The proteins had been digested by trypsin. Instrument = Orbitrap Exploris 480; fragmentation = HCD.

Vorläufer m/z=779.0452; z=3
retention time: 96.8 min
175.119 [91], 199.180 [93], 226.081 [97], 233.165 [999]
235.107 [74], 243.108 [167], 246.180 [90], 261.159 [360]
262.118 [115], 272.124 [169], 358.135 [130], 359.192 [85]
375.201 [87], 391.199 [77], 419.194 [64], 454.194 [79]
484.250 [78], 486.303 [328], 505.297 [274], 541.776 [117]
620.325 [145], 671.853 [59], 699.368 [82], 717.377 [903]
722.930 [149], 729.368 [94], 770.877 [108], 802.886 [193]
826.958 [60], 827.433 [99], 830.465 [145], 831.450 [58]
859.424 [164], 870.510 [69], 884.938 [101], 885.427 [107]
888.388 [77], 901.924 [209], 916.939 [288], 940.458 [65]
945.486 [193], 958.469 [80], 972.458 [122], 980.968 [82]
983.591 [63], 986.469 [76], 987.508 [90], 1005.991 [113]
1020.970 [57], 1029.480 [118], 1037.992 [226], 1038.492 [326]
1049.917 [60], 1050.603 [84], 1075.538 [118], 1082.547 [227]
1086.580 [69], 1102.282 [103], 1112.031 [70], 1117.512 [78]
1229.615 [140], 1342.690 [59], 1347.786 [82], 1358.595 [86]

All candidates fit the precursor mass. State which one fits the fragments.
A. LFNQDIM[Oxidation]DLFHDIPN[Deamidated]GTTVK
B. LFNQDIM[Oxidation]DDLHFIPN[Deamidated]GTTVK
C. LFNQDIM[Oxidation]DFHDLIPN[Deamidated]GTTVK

Result: A, LFNQDIM[Oxidation]DLFHDIPN[Deamidated]GTTVK.

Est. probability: 99%
Fragment ions: 233.165 (a2), 243.108 (NQ internal), 246.180 (y2), 261.159 (b2), 262.118 (FN internal), 358.135 (NQD internal), 359.192 (y7^2), 375.201 (b3), 505.297 (y5), 541.776 (y10^2), 620.325 (y6), 671.853 (y12^2), 699.368 (y7-18), 717.377 (y7), 729.368 (y13^2), 802.886 (y14^2), 830.465 (y8), 859.424 (y15^2), 884.938 (y16-64^2), 916.939 (y16^2), 945.486 (y9), 972.458 (y17-17^2), 980.968 (y17^2), 1005.991 (y18-64^2), 1029.480 (y18-17^2), 1037.992 (y18^2), 1038.492 (y18^2 iso1), 1082.547 (y10), 1229.615 (y11), 1342.690 (y12)